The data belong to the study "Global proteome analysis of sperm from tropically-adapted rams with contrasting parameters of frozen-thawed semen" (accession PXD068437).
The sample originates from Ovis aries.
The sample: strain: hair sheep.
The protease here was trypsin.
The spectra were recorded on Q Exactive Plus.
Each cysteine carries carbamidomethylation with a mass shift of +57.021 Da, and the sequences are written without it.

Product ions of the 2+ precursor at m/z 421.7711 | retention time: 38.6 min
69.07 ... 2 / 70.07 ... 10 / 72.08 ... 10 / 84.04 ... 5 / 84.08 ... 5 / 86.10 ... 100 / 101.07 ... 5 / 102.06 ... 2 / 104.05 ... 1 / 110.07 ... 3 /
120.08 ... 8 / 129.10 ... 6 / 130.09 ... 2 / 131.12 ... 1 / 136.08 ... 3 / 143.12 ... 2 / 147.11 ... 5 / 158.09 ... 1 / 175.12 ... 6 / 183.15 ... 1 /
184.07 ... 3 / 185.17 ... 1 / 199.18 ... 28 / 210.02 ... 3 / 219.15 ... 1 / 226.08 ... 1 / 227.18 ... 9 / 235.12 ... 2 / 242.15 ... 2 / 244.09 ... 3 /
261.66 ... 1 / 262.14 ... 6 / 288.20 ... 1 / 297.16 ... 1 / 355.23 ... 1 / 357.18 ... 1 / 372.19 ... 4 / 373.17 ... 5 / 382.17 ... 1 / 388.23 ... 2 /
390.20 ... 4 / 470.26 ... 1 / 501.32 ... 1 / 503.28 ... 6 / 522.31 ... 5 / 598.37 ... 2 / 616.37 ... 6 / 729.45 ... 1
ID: LLLLQDK (prob. 0.99)
Modifications: none; Molecular formula: C39H71N9O11; Calculated monoisotopic mass: 841.5273 Da; Precursor error: +0.4 ppm; Bond coverage: 6 of 6; From protein: Outer dense fiber of sperm tails 2 (ODF2, A0AC11E7G9); Position in protein: 391-397; Precursor neutral mass: 841.528 Da; Termini: one end was not made by the enzyme; Order not fixed by the main ion series: none
Matched peaks:
69.07 ... 2 (unassigned) / 70.07 ... 10 (unassigned) / 72.08 ... 10 (unassigned) / 84.04 ... 5 (imm(Q-NH3)) / 84.08 ... 5 (imm(K-NH3)) / 86.10 ... 100 (imm(L/I)) / 101.07 ... 5 (imm(Q)) / 102.06 ... 2 (unassigned) / 104.05 ... 1 (unassigned) / 110.07 ... 3 (unassigned) /
120.08 ... 8 (unassigned) / 129.10 ... 6 (y1-H2O+) / 130.09 ... 2 (y1-NH3+) / 131.12 ... 1 (unassigned) / 136.08 ... 3 (unassigned) / 143.12 ... 2 (unassigned) / 147.11 ... 5 (y1+) / 158.09 ... 1 (unassigned) / 175.12 ... 6 (unassigned) / 183.15 ... 1 (unassigned) /
184.07 ... 3 (unassigned) / 185.17 ... 1 (unassigned) / 199.18 ... 28 (a2+) / 210.02 ... 3 (unassigned) / 219.15 ... 1 (unassigned) / 226.08 ... 1 (unassigned) / 227.18 ... 9 (b2+) / 235.12 ... 2 (unassigned) / 242.15 ... 2 (int(LQ)) / 244.09 ... 3 (int(QD)) /
261.66 ... 1 (unassigned) / 262.14 ... 6 (y2+) / 288.20 ... 1 (unassigned) / 297.16 ... 1 (unassigned) / 355.23 ... 1 (int(LLQ)) / 357.18 ... 1 (int(LQD)) / 372.19 ... 4 (y3-H2O+) / 373.17 ... 5 (y3-NH3+) / 382.17 ... 1 (unassigned) / 388.23 ... 2 (unassigned) /
390.20 ... 4 (y3+) / 470.26 ... 1 (int(LLQD)) / 501.32 ... 1 (unassigned) / 503.28 ... 6 (y4+) / 522.31 ... 5 (unassigned) / 598.37 ... 2 (unassigned) / 616.37 ... 6 (y5+) / 729.45 ... 1 (y6+)